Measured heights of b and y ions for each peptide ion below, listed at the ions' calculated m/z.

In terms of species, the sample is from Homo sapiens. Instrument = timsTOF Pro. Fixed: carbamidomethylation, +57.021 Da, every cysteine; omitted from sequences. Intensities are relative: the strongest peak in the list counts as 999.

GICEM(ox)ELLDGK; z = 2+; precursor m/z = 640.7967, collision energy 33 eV
(319.161, 670) (y3)
(331.143, 762) (b3)
(432.245, 999) (y4)
(545.329, 789) (y5)
(674.372, 145) (y6)
(821.407, 776) (y7)
(950.450, 145) (y8)
(1110.481, 302) (y9)

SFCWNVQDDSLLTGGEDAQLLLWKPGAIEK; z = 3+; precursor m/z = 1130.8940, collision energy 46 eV
(395.138, 612) (b3)
(517.298, 204) (y5)
(577.850, 887) (y10++)
(581.218, 469) (b4)
(614.351, 999) (y6)
(695.261, 958) (b5)
(794.329, 398) (b6)
(928.525, 581) (y8)
(1020.062, 632) (y19++)
(1348.711, 581) (y25++)
(1465.642, 255) (b12)

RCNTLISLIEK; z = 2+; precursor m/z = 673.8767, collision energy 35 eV
(276.155, 683) (y2)
(317.139, 310) (b2)
(389.239, 621) (y3)
(431.182, 181) (b3)
(502.324, 457) (y4)
(532.230, 282) (b4)
(589.356, 508) (y5)
(645.314, 999) (b5)
(702.440, 435) (y6)
(758.398, 711) (b6)
(845.430, 762) (b7)
(958.514, 542) (b8)
(1071.598, 898) (b9)
(1200.641, 237) (b10)

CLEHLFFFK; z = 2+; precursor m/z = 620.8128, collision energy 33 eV
(274.122, 352) (b2)
(294.181, 999) (y2)
(403.165, 333) (b3)
(441.250, 415) (y3)
(540.224, 637) (b4)
(588.318, 922) (y4)
(653.308, 984) (b5)
(701.402, 555) (y5)
(800.376, 637) (b6)
(838.461, 618) (y6)
(947.444, 473) (b7)
(967.504, 251) (y7)
(1080.588, 217) (y8)
(1094.513, 198) (b8)

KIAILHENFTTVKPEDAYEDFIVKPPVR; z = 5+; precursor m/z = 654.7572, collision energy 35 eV
(371.240, 220) (y3)
(426.307, 273) (b4)
(468.293, 999) (y4)
(478.308, 269) (y8++)
(539.392, 245) (b5)
(596.388, 110) (y5)
(634.854, 257) (b11++)
(676.450, 94) (b6)
(695.456, 473) (y6)
(717.393, 192) (y12++)
(774.906, 436) (y13++)
(796.962, 94) (b14++)
(805.493, 184) (b7)
(808.540, 159) (y7)
(861.483, 269) (b15++)
(919.536, 86) (b8)
(954.515, 359) (b17++)
(955.609, 387) (y8)
(1001.536, 347) (y17++)
(1102.583, 212) (y19++)
(1158.081, 208) (b20++)
(1199.678, 216) (y10)
(1367.768, 192) (b12)
(1548.806, 45) (y13)

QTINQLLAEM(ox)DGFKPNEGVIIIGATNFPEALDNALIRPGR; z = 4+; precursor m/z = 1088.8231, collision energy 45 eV
(343.198, 348) (b3)
(457.241, 449) (b4)
(585.299, 314) (b5)
(598.349, 696) (y11++)
(598.378, 606) (y5)
(698.383, 505) (b6)
(784.931, 606) (y14++)
(811.467, 561) (b7)
(896.542, 449) (y8)
(927.995, 999) (y17++)
(956.505, 505) (y18++)
(973.470, 146) (b17++)
(1013.047, 618) (y19++)
(1069.589, 640) (y20++)
(1126.131, 314) (y21++)
(1374.246, 629) (y26++)